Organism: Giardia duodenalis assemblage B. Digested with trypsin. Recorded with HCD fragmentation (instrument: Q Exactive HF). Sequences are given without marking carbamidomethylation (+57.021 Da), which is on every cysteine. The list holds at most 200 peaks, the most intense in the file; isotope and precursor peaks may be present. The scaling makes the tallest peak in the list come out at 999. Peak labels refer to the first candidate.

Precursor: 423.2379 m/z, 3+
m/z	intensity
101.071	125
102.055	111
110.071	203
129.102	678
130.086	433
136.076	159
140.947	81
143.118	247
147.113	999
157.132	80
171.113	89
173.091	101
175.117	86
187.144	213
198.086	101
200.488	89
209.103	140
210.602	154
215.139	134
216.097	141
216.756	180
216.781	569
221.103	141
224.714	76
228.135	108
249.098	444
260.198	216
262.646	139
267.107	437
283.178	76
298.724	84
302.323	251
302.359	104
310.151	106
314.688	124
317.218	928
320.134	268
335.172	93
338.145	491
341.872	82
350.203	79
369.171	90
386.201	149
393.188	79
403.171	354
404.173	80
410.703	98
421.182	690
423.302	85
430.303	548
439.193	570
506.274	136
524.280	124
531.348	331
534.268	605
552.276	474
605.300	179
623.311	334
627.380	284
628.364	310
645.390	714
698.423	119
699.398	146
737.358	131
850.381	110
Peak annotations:
mz,ion
147.11,y1 +K
260.20,y2 +I
317.22,y3 +G
430.30,y4 +L
531.35,y5 +T
645.39,y6 +N
267.11,b2 +EH
338.15,b3 +A
439.19,b4 +T
552.28,b5 +L
623.31,b6 +A
737.36,b7 +N
129.10,y1-H2O
130.09,y1-NH3
627.38,y6-H2O
628.36,y6-NH3
314.69,y6-NH3++
698.42,y7-H2O
699.40,y7-NH3
350.20,y7-NH3++
249.10,b2-H2O
320.13,b3-H2O
421.18,b4-H2O
534.27,b5-H2O
605.30,b6-H2O
410.70,b8-H2O++
102.06,a1
310.15,a3
524.28,a5
143.12,internal-LG-CO
171.11,internal-LG
173.09,internal-AT
187.14,internal-TL-CO
198.09,internal-NT-H2O
209.10,internal-HA
215.14,internal-TL
216.10,internal-NT
386.20,internal-NTLG
110.07,H immonium
Possible peptides:
1. EHATLANTLGIK - 99%
Modified residues: none
Monoisotopic mass: 1266.6932 Da
Share of listed intensity explained: 78%
Cleavages seen: 10 of 11
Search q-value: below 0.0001
Precursor neutral mass: 1266.692 Da